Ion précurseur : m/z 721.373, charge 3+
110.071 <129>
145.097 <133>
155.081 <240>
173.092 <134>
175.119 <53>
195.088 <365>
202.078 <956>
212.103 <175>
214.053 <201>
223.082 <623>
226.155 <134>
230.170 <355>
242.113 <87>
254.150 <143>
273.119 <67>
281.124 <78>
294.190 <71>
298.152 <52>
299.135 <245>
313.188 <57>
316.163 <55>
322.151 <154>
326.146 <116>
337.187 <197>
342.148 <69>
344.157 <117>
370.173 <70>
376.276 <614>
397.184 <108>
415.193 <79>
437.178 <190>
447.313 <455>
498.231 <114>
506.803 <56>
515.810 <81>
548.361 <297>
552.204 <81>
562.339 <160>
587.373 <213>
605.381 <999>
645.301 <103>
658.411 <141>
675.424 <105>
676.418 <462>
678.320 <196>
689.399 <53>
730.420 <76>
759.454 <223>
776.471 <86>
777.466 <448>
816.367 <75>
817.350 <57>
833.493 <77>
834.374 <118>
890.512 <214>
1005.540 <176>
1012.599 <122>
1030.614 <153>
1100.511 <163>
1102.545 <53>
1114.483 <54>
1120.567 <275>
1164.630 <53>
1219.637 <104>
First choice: AGSGAATFGNPNSPGVTAGTAK[+229.1629] (99%)
Theoretical neutral mass: 2161.0966 Da | Intensity explained: 58% | Bond coverage: 11 of 21 | Observed mass: 2161.097 Da
Labelled peaks: 605.38 (y(4)), 376.28 (y(1)), 676.42 (y(5)), 447.31 (y(2)), 777.47 (y(6)), 230.17 (tag ion), 548.36 (y(3)), 299.14 (internal PNS), 155.08 (internal PG), 759.45 (y(6)-H2O), 587.37 (y(4)-H2O), 212.10 (internal NP), 1030.61 (y(9)), 254.15 (internal PGV), 658.41 (y(5)-H2O), 173.09 (internal AT), 145.10 (internal AT-CO), 1012.60 (y(9)-H2O), 834.37 (b(10)), 344.16 (b(5)), 326.15 (b(5)-H2O), 498.23 (b(7)-H2O), 397.18 (b(6)-H2O), 645.30 (b(8)-H2O), 242.11 (internal SPG), 515.81 (y(9)^2), 415.19 (b(6)), 281.12 (internal PNS-H2O), 816.37 (b(10)-H2O), 294.19 (y(4)-H2O^2), 273.12 (b(4)), 817.35 (b(10)-NH3), 506.80 (y(9)-H2O^2), 316.16 (a(5)), 1114.48 (b(13)-H2O)

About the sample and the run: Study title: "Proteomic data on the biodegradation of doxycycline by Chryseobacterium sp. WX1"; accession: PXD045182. Sampled organism(s): Chryseobacterium sp. P567. The peptides come from proteins digested with trypsin. Spectra were recorded on Orbitrap Exploris 480 using HCD fragmentation.